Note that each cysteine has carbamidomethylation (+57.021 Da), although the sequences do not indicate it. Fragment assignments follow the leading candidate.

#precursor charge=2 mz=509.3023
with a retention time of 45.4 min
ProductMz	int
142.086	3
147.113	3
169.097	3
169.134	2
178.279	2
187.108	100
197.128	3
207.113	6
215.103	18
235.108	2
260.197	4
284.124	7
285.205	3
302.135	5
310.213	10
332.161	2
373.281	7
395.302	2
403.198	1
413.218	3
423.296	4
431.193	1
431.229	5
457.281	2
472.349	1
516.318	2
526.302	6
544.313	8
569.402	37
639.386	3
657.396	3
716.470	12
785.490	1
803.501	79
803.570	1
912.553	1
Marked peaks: 147.11 y1; 260.20 y2; 373.28 y3; 472.35 y4; 569.40 y5; 285.21 y5^2+; 716.47 y6; 803.50 y7; 215.10 b2; 302.14 b3; 785.49 y7-H2O; 284.12 b3-H2O; 431.19 b4-H2O; 187.11 a2; 169.13 PV-CO internal; 197.13 PV internal; 207.11 SF-CO internal; 235.11 SF internal; 310.21 PVL internal; 332.16 SFP internal; 423.30 PVLI internal; 431.23 VSFP internal; 457.28 FPVL internal
Peptide call: DVSFPVLIK - firm
Mods: none
Chemical formula: C49H80N10O13
Theoretical neutral mass: 1016.5906 Da
Share of listed intensity explained: 89%
Bonds covered: 7 of 8
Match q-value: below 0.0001
Observed mass: 1016.590 Da
Stretches of unproven order: D1-V2

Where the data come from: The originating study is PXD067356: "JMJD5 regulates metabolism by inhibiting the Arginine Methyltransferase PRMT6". Species listed for the study: Homo sapiens and Mus musculus. Experimental condition: genotype: JMJD5 wild type. Proteins were proteolysed with trypsin. Mass spectrometer: Orbitrap Fusion Lumos. Fragmentation method: HCD.